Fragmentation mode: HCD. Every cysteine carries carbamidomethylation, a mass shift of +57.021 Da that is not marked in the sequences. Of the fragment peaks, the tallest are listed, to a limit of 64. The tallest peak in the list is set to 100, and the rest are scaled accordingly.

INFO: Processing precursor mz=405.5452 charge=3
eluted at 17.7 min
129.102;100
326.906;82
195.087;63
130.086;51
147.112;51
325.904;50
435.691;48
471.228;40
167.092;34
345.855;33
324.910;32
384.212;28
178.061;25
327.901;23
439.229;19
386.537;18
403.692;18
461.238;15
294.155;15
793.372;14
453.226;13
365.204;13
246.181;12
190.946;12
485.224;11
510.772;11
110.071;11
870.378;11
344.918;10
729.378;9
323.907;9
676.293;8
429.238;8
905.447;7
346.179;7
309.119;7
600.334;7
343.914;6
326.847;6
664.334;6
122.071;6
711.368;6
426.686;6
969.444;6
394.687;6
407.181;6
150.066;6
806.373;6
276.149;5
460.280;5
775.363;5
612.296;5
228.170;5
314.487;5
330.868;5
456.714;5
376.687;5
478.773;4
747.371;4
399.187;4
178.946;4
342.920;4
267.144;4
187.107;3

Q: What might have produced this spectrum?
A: GHVKEGM(ox)DVVK
Assignment confidence: 99%
Also possible: none close

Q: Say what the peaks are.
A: Imm-H (110.071), y1-H2O (129.102), y1-NH3 (130.086), y1 (147.112), a2 (167.092), b2 (195.087), y2-H2O (228.170), y2 (246.181), b5-H2O++ (267.144), b5++ (276.149), b3 (294.155), prec-CH4SO+++ (384.212), y10+++ (386.537), b8-H2O++ (426.686), y8-CH4SO++ (429.238), b8++ (435.691), y4 (460.280), y8++ (461.238), y9-CH4SO++ (478.773), b9++ (485.224), y9++ (510.772), y6-CH4SO (600.334), y6 (664.334), y7-CH4SO (729.378), y7-H2O (775.363), y7 (793.372), b8-CH4SO (806.373), b8 (870.378), b9-CH4SO (905.447), b9 (969.444)